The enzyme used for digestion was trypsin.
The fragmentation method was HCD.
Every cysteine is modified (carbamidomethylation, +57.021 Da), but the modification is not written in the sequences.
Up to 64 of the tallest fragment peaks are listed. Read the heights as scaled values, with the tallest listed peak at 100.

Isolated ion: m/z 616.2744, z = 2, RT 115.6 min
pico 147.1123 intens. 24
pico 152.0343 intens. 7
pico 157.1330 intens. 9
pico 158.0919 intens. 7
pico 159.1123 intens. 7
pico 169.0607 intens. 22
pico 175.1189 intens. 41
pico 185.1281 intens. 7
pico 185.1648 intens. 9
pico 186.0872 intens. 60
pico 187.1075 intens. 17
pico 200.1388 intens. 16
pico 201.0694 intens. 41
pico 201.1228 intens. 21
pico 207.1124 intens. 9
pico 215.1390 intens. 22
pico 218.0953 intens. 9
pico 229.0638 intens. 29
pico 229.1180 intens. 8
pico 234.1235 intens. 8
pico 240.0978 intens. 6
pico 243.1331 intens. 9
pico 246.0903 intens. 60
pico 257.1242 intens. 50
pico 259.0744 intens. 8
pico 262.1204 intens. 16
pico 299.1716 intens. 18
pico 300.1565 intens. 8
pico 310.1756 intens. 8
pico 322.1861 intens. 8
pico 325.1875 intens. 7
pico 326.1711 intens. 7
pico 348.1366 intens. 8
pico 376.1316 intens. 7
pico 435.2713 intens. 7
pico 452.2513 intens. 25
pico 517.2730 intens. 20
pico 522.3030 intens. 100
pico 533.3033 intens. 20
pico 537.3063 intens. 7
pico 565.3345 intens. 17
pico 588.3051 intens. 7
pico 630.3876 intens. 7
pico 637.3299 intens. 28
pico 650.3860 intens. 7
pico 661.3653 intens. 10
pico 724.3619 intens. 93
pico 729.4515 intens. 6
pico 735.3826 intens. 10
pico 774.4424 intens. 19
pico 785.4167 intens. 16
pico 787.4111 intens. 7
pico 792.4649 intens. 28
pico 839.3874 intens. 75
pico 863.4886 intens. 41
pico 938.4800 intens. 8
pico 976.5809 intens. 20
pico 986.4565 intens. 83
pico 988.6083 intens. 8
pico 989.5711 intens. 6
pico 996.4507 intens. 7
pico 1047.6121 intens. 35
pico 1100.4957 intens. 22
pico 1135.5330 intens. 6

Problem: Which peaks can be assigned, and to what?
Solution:
175.1189 y_1 +R
322.1861 y_2 +F
435.2713 y_3 +L
522.3030 y_4 +S
637.3299 y_5 +N[Deamidated]
724.3619 y_6 +S
839.3874 y_7 +D
986.4565 y_8 +F
1100.4957 y_9 +N
246.0903 b_2 +MN
158.0919 y_1-NH3
229.0638 b_2-NH3
376.1316 b_3-NH3
218.0953 a_2
201.1228 SL internal
234.1235 NF-CO internal
262.1204 NF internal

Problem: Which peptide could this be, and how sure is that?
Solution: MNFDSN[Deamidated]SLFR (high)